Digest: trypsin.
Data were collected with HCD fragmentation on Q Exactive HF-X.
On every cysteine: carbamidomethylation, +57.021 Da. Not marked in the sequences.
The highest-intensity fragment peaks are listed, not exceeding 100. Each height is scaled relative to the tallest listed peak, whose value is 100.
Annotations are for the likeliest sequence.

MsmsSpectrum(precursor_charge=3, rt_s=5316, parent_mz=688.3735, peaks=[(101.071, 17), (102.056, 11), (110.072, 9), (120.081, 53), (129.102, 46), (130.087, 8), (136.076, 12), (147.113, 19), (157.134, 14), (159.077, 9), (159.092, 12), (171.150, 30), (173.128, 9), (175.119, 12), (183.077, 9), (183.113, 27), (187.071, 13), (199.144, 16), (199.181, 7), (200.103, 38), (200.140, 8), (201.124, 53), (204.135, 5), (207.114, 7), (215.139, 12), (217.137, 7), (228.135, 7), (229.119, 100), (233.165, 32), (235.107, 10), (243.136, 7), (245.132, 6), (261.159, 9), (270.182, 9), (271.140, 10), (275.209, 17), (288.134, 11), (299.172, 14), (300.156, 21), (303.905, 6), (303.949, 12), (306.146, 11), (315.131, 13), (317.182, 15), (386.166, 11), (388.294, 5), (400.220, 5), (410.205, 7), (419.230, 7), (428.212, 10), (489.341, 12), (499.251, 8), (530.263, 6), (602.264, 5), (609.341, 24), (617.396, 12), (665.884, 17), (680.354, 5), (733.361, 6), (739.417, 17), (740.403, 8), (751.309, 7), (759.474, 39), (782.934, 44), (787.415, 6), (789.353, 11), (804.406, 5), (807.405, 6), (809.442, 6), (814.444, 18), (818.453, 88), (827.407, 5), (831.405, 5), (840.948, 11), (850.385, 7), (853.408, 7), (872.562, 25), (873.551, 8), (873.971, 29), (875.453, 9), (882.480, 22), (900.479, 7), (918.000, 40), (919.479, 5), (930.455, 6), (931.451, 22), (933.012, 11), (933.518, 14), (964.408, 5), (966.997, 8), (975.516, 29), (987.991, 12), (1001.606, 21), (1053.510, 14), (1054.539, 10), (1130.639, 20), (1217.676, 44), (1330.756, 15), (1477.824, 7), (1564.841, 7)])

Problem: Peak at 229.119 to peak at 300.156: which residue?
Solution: Observed difference: 71.037. Matching residue: alanine (A). Residue mass: 71.037.

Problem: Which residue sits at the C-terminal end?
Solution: Lysine, i.e. K.

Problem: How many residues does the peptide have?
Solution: The peptide is 19 residues long.

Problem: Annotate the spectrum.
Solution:
147.11  y1
275.21  y2
388.29  y3
489.34  y4
617.40  y5
759.47  y7
872.56  y8
1001.61  y9
1130.64  y10
1217.68  y11
609.34  y11^2+
1330.76  y12
665.88  y12^2+
1477.82  y13
739.42  y13^2+
1564.84  y14
782.93  y14^2+
818.45  y15^2+
882.48  y16^2+
918.00  y17^2+
975.52  y18^2+
229.12  b2
300.16  b3
428.21  b4
499.25  b5
733.36  b7
129.10  y1-H2O
130.09  y1-NH3
809.44  y15-H2O^2+
873.97  y16-NH3^2+
967.00  y18-NH3^2+
410.21  b4-H2O
201.12  a2
400.22  a4
159.08  int. AS
187.07  int. DA
200.10  int. AQ
207.11  int. SF-CO
215.14  int. TI
233.17  int. FL-CO
235.11  int. SF
243.14  int. EL
261.16  int. FL
271.14  int. AQA
288.13  int. ASF-H2O
306.15  int. ASF
315.13  int. DAQ
386.17  int. DAQA
419.23  int. ASFL
101.07  Imm-Q
102.06  Imm-E
120.08  Imm-F

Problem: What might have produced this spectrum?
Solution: LDAQASFLSEELAAQTIKK
Confidence: near certain

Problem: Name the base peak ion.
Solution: The ion at m/z 229.119 is b2, corresponding to the first 2 residues (LD), charge 1+.

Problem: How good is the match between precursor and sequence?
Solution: Expected m/z 688.3722; deviation +2.0 ppm.

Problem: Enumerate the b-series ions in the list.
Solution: b2, b3, b4, b5 and b7.